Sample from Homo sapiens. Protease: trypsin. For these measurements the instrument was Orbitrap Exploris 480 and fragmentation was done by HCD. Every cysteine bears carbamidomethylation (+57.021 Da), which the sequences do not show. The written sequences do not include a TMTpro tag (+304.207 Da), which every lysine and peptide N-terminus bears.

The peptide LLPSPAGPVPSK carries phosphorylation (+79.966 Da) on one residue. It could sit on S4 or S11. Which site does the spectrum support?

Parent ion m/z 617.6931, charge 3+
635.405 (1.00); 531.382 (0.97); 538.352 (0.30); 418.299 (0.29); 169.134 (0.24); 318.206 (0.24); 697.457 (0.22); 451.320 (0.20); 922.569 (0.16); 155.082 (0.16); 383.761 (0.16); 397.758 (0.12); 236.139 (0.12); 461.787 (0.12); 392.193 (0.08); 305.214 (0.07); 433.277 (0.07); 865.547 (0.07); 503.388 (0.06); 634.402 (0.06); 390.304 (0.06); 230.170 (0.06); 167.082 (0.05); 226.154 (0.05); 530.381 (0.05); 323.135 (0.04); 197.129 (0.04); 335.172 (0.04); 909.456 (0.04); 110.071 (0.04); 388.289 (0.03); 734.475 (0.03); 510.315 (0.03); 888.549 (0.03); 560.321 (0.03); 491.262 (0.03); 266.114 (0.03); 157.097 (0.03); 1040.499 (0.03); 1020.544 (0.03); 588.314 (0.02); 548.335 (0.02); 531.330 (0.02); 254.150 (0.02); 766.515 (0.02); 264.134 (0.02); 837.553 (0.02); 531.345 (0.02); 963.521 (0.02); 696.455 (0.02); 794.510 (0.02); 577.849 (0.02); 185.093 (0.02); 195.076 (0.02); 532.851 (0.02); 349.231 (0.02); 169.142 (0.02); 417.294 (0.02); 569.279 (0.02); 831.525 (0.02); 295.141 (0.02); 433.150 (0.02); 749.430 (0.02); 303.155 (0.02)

Modification at S4 explains y3^2 at 318.206, y2 at 538.352 and y3 at 635.405; modification at S11 does not. The modification is assigned to S4: LLPS[+79.9663]PAGPVPSK.

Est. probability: 0.99
Marked peaks: int. GP 155.082, int. PS-CO 157.097, int. PS-H2O 167.082, int. PV-CO 169.134, int. PS 185.093, int. PV 197.129, int. GPV 254.150, tag ion 305.214, y3^2 318.206, a1 390.304, b1 418.299, int. PS[+79.9663]PA 433.150, y1 451.320, a2 503.388, b2 531.382, y2 538.352, y3 635.405, b4-H3PO4 697.457, y4 734.475, b5-H3PO4 794.510, y5 831.525, b6-H3PO4 865.547, y6 888.549, b7-H3PO4 922.569, b6 963.521, b7 1020.544